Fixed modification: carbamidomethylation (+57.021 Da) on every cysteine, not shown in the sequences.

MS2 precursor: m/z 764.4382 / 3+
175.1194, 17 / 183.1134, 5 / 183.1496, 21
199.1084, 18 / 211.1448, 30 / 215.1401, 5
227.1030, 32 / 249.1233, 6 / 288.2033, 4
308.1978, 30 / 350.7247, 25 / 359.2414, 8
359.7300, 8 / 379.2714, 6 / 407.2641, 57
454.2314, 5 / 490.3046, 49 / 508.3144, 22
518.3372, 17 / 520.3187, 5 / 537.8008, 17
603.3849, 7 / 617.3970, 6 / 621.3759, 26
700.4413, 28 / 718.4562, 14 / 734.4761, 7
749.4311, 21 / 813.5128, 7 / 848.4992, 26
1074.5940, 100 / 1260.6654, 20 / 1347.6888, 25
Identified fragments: 175.1194 = y1 +R, 288.2033 = y2 +L, 359.2414 = y3 +A, 621.3759 = y5 +YV, 749.4311 = y6 +Q, 848.4992 = y7 +V, 1074.5940 = y9 +PE, 537.8008 = y9(2+), 1260.6654 = y11 +GE, 1347.6888 = y12 +S, 211.1448 = b2 +(+26)-LA, 308.1978 = b3 +P, 518.3372 = b5 +PL, 617.3970 = b6 +V, 718.4562 = b7 +T, 700.4413 = b7-18, 813.5128 = b8-18, 183.1496 = a2, 199.1084 = internal EP-28, 215.1401 = internal TL, 227.1030 = internal EP, 407.2641 = internal PPLV, 454.2314 = internal PEVQ, 508.3144 = internal PPLVT
Rank 1: (+26)-LAPPLVTLLSGEPEVQYVALR
Match confidence: probable
Modifications: an acetaldehyde adduct on the N-terminus
Calculated mass: 2290.2937 Da
Precursor mass error: -0.4 ppm
Backbone bonds with an ion: 14 of 20
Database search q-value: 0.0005
Protein: AP-2 complex subunit beta (AP2B1, P63010)
Location: 284-304

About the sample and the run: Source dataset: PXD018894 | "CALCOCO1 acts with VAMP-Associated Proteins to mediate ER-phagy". The sample was obtained from Homo sapiens. Conditions of this sample: strain: Flp-In T-REx HEK293; material: cell lysate; genotype: stable expression of EGFP-CALCOCO1; treatment: bait: EGFP-CALCOCO1; extract: GFP immunoprecipitate. Protease used: trypsin. The spectra come from Q Exactive, and fragmentation was by HCD.